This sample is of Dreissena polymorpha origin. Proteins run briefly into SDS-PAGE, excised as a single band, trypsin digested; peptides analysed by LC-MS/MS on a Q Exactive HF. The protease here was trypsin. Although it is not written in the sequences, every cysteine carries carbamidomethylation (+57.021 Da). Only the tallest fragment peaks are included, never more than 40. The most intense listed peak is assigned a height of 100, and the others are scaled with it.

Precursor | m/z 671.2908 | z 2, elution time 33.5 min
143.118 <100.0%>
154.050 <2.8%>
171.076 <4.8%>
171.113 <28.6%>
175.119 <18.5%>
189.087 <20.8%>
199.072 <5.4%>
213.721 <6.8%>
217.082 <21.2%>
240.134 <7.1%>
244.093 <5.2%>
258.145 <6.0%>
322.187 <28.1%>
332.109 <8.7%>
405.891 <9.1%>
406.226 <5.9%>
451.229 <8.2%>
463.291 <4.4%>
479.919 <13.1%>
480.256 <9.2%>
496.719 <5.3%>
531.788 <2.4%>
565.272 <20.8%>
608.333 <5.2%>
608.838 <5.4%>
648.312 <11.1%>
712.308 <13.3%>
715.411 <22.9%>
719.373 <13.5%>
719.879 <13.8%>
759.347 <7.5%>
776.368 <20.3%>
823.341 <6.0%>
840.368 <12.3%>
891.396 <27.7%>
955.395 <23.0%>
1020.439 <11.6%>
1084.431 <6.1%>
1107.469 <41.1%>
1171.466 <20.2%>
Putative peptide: GISEDQM[Oxidation]NEFR (confidence 99%)
Monoisotopic mass: 1340.5667 Da; Precursor mass error: +0.3 ppm; Bond coverage: 9 of 10; Species: Dreissena polymorpha; Observed mass: 1340.567 Da
Peak labels: 143.118 is a2, 171.113 is b2, 175.119 is y1, 189.087 is int. SE-CO, 199.072 is int. SE-H2O, 217.082 is int. SE, 240.134 is b3-H2O, 244.093 is int. DQ, 258.145 is b3, 322.187 is y2, 332.109 is int. SED, 451.229 is y3, 565.272 is y4, 648.312 is y5-CH4SO, 712.308 is y5, 776.368 is y6-CH4SO, 823.341 is y6-NH3, 840.368 is y6, 891.396 is y7-CH4SO, 955.395 is y7, 1020.439 is y8-CH4SO, 1084.431 is y8, 1107.469 is y9-CH4SO, 1171.466 is y9